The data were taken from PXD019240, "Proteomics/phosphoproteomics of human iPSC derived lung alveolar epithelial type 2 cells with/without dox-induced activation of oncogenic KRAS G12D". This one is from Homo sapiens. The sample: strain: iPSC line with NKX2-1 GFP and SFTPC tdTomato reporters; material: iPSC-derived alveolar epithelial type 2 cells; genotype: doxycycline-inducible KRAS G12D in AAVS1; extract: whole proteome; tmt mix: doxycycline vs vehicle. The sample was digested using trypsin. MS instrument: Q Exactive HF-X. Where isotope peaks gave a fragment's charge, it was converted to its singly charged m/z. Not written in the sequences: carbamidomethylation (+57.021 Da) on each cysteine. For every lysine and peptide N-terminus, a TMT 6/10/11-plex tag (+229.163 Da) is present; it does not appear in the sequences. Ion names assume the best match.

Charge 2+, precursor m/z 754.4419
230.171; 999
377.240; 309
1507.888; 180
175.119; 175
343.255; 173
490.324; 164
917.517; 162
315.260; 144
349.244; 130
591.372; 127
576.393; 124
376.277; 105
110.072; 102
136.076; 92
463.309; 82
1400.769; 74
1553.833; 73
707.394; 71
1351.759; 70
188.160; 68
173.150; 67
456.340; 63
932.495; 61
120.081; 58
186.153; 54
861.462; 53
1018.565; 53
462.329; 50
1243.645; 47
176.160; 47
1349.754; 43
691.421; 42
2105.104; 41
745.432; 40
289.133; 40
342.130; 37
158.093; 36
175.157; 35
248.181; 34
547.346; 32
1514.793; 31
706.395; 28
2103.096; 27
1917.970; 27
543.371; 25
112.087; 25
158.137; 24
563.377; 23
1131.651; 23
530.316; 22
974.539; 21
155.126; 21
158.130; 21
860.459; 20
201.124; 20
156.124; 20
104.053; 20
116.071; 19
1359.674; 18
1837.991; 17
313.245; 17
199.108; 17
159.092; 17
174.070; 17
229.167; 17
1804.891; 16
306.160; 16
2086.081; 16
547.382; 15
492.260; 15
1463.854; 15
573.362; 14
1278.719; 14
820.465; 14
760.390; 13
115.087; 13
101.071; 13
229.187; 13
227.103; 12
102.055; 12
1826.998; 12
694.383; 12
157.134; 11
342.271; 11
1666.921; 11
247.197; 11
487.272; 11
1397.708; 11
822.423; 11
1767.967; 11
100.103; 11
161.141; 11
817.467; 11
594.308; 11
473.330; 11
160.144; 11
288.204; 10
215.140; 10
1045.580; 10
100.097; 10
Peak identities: 230.171 intact tag; 377.240 b1; 1507.888 prec; 490.324 b2; 917.517 y6; 349.244 a1; 591.372 b3; 576.393 y3; 376.277 y1; 463.309 y2; 932.495 b6; 120.081 imm F; 1018.565 y7; 462.329 a2; 691.421 y4; 745.432 prec-H2O 2+; 342.130 int(PED); 563.377 a3; 1131.651 y8; 573.362 b3-H2O; 820.465 y5; 102.055 imm E; 817.467 b5; 1045.580 b7
Possible identities:
#1 FITPEDLSK	very strong, 99%
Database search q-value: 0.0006
Protein's organism: Homo sapiens
Residues the ladder does not order: none